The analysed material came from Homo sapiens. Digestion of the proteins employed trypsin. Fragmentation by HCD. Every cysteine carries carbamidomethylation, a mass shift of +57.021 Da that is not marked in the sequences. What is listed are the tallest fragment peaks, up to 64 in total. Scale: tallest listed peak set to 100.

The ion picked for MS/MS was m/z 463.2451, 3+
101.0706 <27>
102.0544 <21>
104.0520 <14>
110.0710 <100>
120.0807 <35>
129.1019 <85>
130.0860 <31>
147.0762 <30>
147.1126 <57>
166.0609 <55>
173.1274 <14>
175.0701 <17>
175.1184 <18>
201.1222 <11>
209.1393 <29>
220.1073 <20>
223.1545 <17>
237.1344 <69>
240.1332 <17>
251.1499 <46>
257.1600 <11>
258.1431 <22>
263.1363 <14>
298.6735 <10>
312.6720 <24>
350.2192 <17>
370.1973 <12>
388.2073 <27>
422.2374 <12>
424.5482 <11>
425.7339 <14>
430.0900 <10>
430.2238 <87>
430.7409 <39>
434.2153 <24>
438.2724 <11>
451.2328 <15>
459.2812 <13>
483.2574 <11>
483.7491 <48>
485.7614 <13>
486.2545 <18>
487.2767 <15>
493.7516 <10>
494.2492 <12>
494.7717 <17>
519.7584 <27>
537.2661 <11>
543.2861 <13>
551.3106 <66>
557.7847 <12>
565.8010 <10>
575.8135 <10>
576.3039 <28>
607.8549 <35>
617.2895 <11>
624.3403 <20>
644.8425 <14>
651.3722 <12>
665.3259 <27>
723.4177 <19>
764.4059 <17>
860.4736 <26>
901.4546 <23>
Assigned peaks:
110.0710 → immonium H
430.2238 → y10 3+
129.1019 → y1-H2O
237.1344 → b2
147.1126 → y1
483.7491 → b8 2+
251.1499 → int(HL)
120.0807 → immonium F
130.0860 → y1-NH3
209.1393 → a2
576.3039 → y9 2+
101.0706 → immonium Q
519.7584 → y8 2+
388.2073 → int(HLH)
665.3259 → y5
312.6720 → b5 2+
901.4546 → y7
258.1431 → y2-NH3
624.3403 → b5
723.4177 → b6
223.1545 → int(HL-CO)
764.4059 → y6
350.2192 → b3
487.2767 → b4
451.2328 → y7 2+
644.8425 → y10 2+
459.2812 → a4
422.2374 → y3
257.1600 → y2-H2O
537.2661 → y4
Hits:
1) VHLHHVQN(deam)FQK 98%
PTMs: deamidation on N8 | Elemental formula: C63H94N20O16 | Calculated mass: 1386.7157 Da | Share of listed intensity explained: 60% | Bonds covered: 9 of 10 | Organism: Homo sapiens | Observed mass: 1386.713 Da | Residues the ladder does not order: F9-Q10